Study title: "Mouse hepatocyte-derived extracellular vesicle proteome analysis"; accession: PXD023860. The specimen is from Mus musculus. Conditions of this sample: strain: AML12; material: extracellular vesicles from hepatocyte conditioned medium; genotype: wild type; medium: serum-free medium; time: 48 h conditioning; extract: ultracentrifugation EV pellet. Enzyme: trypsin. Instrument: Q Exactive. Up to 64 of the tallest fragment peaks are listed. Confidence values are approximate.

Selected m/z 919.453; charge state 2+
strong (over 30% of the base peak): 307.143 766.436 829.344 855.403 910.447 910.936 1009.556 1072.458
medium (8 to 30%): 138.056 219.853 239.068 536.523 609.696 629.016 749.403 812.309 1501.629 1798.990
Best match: RRPQLDKDQC[+57.0215]AYC[+57.0215]K
Assignment confidence: low
Peak assignments:
  307.143 y2+
  829.344 y6+
  1072.458 y8+
  766.436 b6+
  1009.556 b8+
  812.309 y6-NH3+
  749.403 b6-NH3+
  910.447 p-H2O++
  910.936 p-NH3++